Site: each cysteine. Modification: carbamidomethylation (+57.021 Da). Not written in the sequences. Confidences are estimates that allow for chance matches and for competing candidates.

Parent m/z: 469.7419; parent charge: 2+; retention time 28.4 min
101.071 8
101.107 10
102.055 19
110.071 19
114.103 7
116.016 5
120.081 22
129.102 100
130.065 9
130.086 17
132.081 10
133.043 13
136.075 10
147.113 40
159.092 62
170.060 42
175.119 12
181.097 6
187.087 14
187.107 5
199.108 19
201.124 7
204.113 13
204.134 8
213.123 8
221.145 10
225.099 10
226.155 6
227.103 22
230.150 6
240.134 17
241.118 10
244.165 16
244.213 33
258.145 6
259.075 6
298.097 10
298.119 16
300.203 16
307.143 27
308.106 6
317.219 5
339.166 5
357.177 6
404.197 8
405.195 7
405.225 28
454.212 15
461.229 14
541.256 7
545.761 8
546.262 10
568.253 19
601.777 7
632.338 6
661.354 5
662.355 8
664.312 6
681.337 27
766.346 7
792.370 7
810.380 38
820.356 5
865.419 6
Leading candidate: KEINFCK
Chance of being right: 99%
PTMs: only the fixed ones | Molecular formula: C41H67N11O12S | Calculated mass: 937.4691 Da | Precursor mass error: +0.1 ppm | Bonds covered: 6 of 6 | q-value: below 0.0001 | Source protein: Cytosolic Fe-S cluster assembly factor NUBP1 homolog (EHI_047750, C4M7W7) | Order taken from the database: none
Marked peaks:
  129.102 y1-H2O
  147.113 y1
  810.380 y6
  681.337 y5
  307.143 y2
  120.081 immonium F
  102.055 immonium E
  568.253 y4
  130.086 y1-NH3
  240.134 b2-H2O
  454.212 y3
  461.229 parent-NH3++
  133.043 immonium C(cam)
  241.118 b2-NH3
  101.107 a1
  792.370 b6
  664.312 y5-NH3
  632.338 b5
  258.145 b2
  357.177 internal-EIN
  230.150 a2
  339.166 internal-EIN-H2O

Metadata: Material from Entamoeba histolytica HM-1:IMSS was analysed. Sample conditions: strain: HM-1:IMSS; material: trophozoites; genotype: HA-EhRacM overexpression; treatment: DSP crosslinking; medium: BIS medium; extract: anti-HA co-immunoprecipitation eluate. The sample was digested using trypsin. Note that the instrument was Orbitrap Fusion Lumos.